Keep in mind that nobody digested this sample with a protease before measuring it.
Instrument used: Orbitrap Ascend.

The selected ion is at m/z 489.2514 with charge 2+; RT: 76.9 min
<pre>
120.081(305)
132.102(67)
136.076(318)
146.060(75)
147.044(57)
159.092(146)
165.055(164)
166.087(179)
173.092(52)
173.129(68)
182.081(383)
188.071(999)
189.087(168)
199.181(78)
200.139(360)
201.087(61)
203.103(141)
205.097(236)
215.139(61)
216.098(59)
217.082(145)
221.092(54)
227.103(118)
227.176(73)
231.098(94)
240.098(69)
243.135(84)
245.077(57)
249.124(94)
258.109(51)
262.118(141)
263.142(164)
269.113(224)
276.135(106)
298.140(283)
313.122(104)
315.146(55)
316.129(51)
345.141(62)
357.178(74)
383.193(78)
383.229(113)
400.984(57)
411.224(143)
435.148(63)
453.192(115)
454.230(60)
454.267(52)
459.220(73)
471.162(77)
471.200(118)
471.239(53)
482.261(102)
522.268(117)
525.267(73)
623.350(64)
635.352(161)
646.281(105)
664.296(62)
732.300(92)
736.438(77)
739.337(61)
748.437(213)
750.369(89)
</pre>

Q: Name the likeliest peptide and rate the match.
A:
  NIPEAIASY, probability 0.99

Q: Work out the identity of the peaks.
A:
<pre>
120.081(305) [unknown]
132.102(67) [unknown]
136.076(318) [Y immonium]
146.060(75) [unknown]
147.044(57) [unknown]
159.092(146) [unknown]
165.055(164) [unknown]
166.087(179) [unknown]
173.092(52) [unknown]
173.129(68) [unknown]
182.081(383) [y1]
188.071(999) [unknown]
189.087(168) [unknown]
199.181(78) [unknown]
200.139(360) [a2]
201.087(61) [unknown]
203.103(141) [unknown]
205.097(236) [unknown]
215.139(61) [unknown]
216.098(59) [unknown]
217.082(145) [unknown]
221.092(54) [unknown]
227.103(118) [unknown]
227.176(73) [unknown]
231.098(94) [unknown]
240.098(69) [unknown]
243.135(84) [unknown]
245.077(57) [unknown]
249.124(94) [unknown]
258.109(51) [unknown]
262.118(141) [unknown]
263.142(164) [unknown]
269.113(224) [y2]
276.135(106) [unknown]
298.140(283) [unknown]
313.122(104) [unknown]
315.146(55) [unknown]
316.129(51) [unknown]
345.141(62) [unknown]
357.178(74) [unknown]
383.193(78) [unknown]
383.229(113) [unknown]
400.984(57) [unknown]
411.224(143) [unknown]
435.148(63) [unknown]
453.192(115) [unknown]
454.230(60) [b4]
454.267(52) [unknown]
459.220(73) [unknown]
471.162(77) [unknown]
471.200(118) [unknown]
471.239(53) [unknown]
482.261(102) [unknown]
522.268(117) [unknown]
525.267(73) [b5]
623.350(64) [unknown]
635.352(161) [unknown]
646.281(105) [unknown]
664.296(62) [unknown]
732.300(92) [unknown]
736.438(77) [unknown]
739.337(61) [unknown]
748.437(213) [unknown]
750.369(89) [y7]
</pre>

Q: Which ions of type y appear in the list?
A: y1, y2 and y7.

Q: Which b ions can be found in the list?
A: b4 and b5.

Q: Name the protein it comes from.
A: UDP-N-acetylglucosamine--peptide N-acetylglucosaminyltransferase 110 kDa subunit (OGT, O15294), residues 444 to 452.

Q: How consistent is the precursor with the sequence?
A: Theoretical m/z = 489.2506, thus error = +1.7 ppm.